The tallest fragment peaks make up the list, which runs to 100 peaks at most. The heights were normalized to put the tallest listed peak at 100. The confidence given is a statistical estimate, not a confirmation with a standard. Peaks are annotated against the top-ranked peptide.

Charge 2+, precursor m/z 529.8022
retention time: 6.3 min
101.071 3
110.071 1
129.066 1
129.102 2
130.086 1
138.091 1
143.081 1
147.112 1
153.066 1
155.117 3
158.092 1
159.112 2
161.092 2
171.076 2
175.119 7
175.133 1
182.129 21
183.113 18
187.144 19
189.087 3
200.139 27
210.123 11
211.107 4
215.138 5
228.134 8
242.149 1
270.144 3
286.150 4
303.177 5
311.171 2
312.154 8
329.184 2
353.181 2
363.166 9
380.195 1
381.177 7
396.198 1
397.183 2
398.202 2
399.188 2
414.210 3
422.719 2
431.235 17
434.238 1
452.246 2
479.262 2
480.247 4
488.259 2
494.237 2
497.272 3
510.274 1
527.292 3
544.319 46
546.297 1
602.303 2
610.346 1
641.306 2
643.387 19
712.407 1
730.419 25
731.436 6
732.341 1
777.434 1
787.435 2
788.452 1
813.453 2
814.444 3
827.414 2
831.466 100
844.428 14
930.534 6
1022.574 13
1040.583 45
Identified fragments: 175.119 y1 +R, 303.177 y2 +Q, 431.235 y3 +Q, 544.319 y4 +L, 643.387 y5 +V, 730.419 y6 +S, 831.466 y7 +T, 930.534 y8 +V, 228.134 b2 +QV, 329.184 b3 +T, 158.092 y1-NH3, 286.150 y2-NH3, 414.210 y3-NH3, 527.292 y4-NH3, 712.407 y6-H2O, 813.453 y7-H2O, 814.444 y7-NH3, 210.123 b2-H2O, 211.107 b2-NH3, 311.171 b3-H2O, 312.154 b3-NH3, 398.202 b4-H2O, 399.188 b4-NH3, 497.272 b5-H2O, 101.071 a1, 200.139 a2, 161.092 int TS-CO, 171.076 int TS-H2O, 189.087 int TS, 242.149 int LQ
Potential peptides:
1) QVTSVLQQR - almost certain
Mods: none
Elemental formula: C44H79N15O15
Precursor mass error: +1.7 ppm
Explained intensity: 60%
Backbone bonds with an ion: 8 of 8
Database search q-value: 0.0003
Neutral mass: 1057.590 Da
Order not fixed by the main ion series: none

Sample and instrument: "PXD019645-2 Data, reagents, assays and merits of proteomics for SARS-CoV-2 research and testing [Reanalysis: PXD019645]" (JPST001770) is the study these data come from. Peptides were generated by digestion with trypsin. Data were collected on Orbitrap Fusion Lumos.